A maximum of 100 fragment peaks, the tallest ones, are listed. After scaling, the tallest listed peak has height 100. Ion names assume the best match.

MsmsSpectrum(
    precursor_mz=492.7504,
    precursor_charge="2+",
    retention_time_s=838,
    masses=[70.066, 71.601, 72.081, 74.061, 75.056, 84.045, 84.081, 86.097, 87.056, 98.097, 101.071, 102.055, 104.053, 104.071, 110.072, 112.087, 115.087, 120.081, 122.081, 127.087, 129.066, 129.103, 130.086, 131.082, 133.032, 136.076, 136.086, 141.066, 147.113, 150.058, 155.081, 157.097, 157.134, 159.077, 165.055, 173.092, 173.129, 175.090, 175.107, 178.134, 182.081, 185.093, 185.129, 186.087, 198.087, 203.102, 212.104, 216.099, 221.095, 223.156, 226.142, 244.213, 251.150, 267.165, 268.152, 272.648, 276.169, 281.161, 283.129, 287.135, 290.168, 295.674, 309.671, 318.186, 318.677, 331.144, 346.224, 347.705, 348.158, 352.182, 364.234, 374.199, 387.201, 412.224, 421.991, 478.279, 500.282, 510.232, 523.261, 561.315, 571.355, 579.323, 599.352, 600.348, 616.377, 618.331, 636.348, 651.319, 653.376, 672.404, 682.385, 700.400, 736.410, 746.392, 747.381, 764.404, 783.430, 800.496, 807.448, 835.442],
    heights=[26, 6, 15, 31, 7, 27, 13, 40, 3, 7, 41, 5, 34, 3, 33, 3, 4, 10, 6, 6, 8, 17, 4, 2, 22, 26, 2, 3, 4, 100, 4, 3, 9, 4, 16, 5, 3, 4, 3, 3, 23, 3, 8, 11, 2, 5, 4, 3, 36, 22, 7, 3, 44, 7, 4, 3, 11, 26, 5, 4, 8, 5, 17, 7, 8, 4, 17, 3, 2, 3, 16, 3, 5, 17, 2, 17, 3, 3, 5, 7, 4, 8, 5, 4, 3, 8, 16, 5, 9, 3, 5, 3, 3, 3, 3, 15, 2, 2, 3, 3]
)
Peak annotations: y_1 +M (150.058), y_2 +A (221.095), b_2 +HL (251.150), b_3 +I (364.234), b_4 +N (478.279), b_5 +T (579.323), b_5 2+ (290.168), b_6 +G (636.348), b_6 2+ (318.677), b_7 +Q (764.404), b_8 +A (835.442), y_3-H2O (331.144), b_3-H2O (346.224), b_5-H2O (561.315), b_5-H2O 2+ (281.161), b_6-H2O (618.331), b_6-H2O 2+ (309.671), b_7-H2O (746.392), b_7-NH3 (747.381), a_2 (223.156), a_7 (736.410), a_8 (807.448), internal-TG-CO (131.082), internal-TG-H2O (141.066), internal-TG (159.077), internal-GQ (186.087), internal-NT-H2O (198.087), internal-NT (216.099), internal-TGQ (287.135), imm. T (74.061), imm. Q-NH3 (84.045), imm. L/I (86.097), imm. N (87.056), imm. Q (101.071), imm. M (104.053), imm. H (110.072)
Candidate: HLINTGQAM
Chance of being right: 99%
Molecular formula: C41H69N13O13S
Calculated mass: 983.4859 Da
Mass error: +0.4 ppm
Share of listed intensity explained: 59%
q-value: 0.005
From protein: Transcription factor Sp3 (SP3, Q02447)
Location: 295-303
Taxon: Homo sapiens

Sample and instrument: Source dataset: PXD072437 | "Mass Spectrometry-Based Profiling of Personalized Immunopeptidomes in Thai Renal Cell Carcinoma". Source organism: Homo sapiens. A protease was not used on the sample before the peptides were measured. These spectra were measured on Q Exactive HF.